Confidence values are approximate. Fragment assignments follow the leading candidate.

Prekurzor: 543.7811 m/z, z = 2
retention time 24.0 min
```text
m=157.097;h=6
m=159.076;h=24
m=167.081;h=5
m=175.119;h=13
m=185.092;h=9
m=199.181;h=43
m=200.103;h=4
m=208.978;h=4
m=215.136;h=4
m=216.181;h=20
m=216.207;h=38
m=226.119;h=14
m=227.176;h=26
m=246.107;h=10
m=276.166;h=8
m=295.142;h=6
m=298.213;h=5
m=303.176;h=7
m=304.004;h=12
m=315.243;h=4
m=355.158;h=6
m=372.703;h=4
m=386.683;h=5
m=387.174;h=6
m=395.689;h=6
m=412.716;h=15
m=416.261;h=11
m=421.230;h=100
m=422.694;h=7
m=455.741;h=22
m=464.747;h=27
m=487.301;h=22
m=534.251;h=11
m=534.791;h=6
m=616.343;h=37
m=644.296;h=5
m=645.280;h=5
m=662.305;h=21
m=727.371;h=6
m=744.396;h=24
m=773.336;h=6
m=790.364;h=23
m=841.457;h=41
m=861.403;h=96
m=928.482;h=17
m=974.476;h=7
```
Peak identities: 157.097 -> internal SP-CO, 159.076 -> b2, 167.081 -> internal SP-H2O, 175.119 -> y1, 185.092 -> internal SP, 226.119 -> internal PQ, 246.107 -> b3, 303.176 -> y2, 355.158 -> internal PQE, 372.703 -> y6^2, 412.716 -> y7-NH3^2, 416.261 -> y3, 421.230 -> y7^2, 455.741 -> y8-H2O^2, 464.747 -> y8^2, 487.301 -> y4, 616.343 -> y5, 727.371 -> y6-NH3, 744.396 -> y6, 841.457 -> y7, 928.482 -> y8
Top hit: SASPQEAIQR [0.99]
Elemental formula: C44H75N15O17; Mass error: +1.0 ppm; Intensity explained: 53%; Bond coverage: 8 of 9; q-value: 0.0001; Organism: Danio rerio
Apparently also in the isolation window: LLAQQEETR, charge 2, m/z 544.29; its peaks: 227.176 -> b2, 276.166 -> y2, 298.213 -> b3, 534.251 -> y4, 662.305 -> y5, 790.364 -> y6, 861.403 -> y7

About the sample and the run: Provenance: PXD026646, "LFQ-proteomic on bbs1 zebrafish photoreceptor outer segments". The sample originates from Danio rerio. Outer segments isolated from dissected retinae, sucrose gradient enrichment, iST kit digestion (trypsin), iRT spike-in; nanoLC C18 (M-Class) on Q Exactive HF-X, DDA top20 HCD, label-free quantification. Sample conditions: material: photoreceptor outer segments (retina); genotype: bbs1 knockout; time: adult, 5 months; extract: sucrose gradient enriched outer segments. The enzyme used for digestion was trypsin. Fragmentation method: HCD.